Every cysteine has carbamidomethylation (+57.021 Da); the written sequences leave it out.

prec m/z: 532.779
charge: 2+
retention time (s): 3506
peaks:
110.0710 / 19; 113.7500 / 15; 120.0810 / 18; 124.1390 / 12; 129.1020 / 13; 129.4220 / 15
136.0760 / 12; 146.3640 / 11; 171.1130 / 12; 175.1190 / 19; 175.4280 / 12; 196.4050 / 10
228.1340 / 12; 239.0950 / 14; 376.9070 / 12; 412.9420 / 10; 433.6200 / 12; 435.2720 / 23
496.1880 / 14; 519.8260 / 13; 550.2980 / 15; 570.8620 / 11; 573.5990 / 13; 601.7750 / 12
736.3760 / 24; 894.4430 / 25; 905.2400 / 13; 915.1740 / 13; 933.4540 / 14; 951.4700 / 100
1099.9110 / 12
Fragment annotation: 175.1190 y1 +R | 435.2720 y3 +LF | 550.2980 y4 +D | 736.3760 y5 +W | 894.4430 y7 +GT | 951.4700 y8 +G | 171.1130 b2 +LG | 228.1340 b3 +G | 933.4540 y8-H2O | 120.0810 imm. F
Peptide: LGGTWDLFR (confidence 0.50) or IGGTWDLFR (confidence 0.50)
Precursor neutral mass: 1063.543 Da

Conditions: Species listed for the study: Homo sapiens and Mycobacterium tuberculosis H37Rv. The sample: material: exhaled breath condensate; extract: total protein, trypsin digest. Peptides were generated by digestion with trypsin. Mass spectrometer: Q Exactive HF-X.